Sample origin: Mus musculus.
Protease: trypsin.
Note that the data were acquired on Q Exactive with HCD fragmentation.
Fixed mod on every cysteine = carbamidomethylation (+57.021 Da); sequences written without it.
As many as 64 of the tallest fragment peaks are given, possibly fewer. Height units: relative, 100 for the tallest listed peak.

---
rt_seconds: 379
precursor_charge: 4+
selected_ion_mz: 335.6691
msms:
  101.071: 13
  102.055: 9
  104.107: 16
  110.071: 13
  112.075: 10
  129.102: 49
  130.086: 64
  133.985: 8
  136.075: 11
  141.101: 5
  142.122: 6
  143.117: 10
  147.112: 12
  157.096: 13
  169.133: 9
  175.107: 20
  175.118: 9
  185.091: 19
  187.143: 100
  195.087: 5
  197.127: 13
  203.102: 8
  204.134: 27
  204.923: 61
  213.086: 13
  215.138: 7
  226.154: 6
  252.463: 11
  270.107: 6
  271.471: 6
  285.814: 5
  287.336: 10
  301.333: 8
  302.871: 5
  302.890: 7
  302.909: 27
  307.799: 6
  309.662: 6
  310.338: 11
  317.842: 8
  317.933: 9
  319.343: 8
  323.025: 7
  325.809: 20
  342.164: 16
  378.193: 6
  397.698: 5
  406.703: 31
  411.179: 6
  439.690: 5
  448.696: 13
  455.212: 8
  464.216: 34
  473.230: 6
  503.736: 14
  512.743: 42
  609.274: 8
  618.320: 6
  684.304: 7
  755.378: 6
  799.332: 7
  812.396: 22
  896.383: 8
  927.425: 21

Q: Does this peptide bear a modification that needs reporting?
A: No, there is none to report.

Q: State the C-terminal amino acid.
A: K, that is, lysine.

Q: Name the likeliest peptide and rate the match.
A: TTLPDGHREEGK
Match confidence: 99%

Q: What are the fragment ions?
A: y1 (147.112) | y2 (204.134) | y5 (618.320) | y5^2 (309.662) | y6 (755.378) | y6^2 (378.193) | y6^3 (252.463) | y7 (812.396) | y7^2 (406.703) | y7^3 (271.471) | y8 (927.425) | y8^2 (464.216) | y9^2 (512.743) | y9^3 (342.164) | b2 (203.102) | y1-18 (129.102) | y1-17 (130.086) | y7-18^2 (397.698) | y8-18^2 (455.212) | y9-18^2 (503.736) | b2-18 (185.091) | a2 (175.107) | int TL-28 (187.143) | int GH (195.087) | int TL-18 (197.127) | int PD (213.086) | int TL (215.138) | int PDG (270.107) | Imm-E (102.055) | Imm-H (110.071)

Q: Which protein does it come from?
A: Junctophilin-2 (Jph2, Q9ET78), residues 323 to 334.

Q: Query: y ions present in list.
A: y1, y2, y5, y6, y7, y8 and y9.